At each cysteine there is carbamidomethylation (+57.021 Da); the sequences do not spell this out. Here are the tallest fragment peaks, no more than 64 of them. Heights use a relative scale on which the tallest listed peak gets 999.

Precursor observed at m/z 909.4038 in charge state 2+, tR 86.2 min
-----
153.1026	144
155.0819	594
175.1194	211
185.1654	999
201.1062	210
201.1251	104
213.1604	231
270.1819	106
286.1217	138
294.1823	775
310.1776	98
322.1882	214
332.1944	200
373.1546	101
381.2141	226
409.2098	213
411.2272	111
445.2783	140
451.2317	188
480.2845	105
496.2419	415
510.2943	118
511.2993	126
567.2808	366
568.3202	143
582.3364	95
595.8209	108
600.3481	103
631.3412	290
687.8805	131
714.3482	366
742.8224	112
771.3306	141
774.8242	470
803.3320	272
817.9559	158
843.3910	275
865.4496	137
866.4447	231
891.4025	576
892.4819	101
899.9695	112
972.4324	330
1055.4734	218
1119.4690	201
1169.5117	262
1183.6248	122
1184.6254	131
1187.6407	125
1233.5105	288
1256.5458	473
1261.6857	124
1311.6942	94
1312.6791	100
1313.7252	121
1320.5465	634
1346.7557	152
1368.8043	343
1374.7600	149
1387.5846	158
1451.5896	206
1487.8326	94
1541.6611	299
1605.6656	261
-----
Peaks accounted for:
mz,ion
294.1823,y2
409.2098,y3
496.2419,y4
567.2808,y5
714.3482,y6
843.3910,y7
972.4324,y8
1119.4690,y9
1233.5105,y10
1320.5465,y11
1451.5896,y12
774.8242,y13^2+
1605.6656,y14
803.3320,y14^2+
213.1604,b2
270.1819,b3
1055.4734,y9-64
1169.5117,y10-64
1256.5458,y11-64
1387.5846,y12-64
742.8224,y13-64^2+
1541.6611,y14-64
771.3306,y14-64^2+
185.1654,a2
155.0819,int. GP
286.1217,int. GPM
373.1546,int. GPMS
Candidate peptides:
  VIGPMSNM(ox)EEFASDFK - 90%
PTMs: oxidation on M8
Elemental formula: C79H120N18O27S2
Theoretical neutral mass: 1816.8012 Da
Precursor mass error: -4.5 ppm
Matched intensity: 60%
Bond coverage: 13 of 15
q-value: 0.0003
Residues whose order the peaks leave open: V1-I2, F15-K16
Another precursor seems to contribute: ALHEPERPFLAILGGAK (2+), giving b3 322.1882, y4 332.1944, y5 445.2783, b4 451.2317, y13 1368.8043, b12 1374.7600, b13 1487.8326

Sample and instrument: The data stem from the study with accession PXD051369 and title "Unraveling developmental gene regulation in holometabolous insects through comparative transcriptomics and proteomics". The biological source of the sample is Bombyx mori. The sample: material: whole animal; time: pupa, day 3 post-pupation; stage: pupa. Proteins were proteolysed with trypsin. Spectra were recorded on Orbitrap Exploris 480 using HCD fragmentation.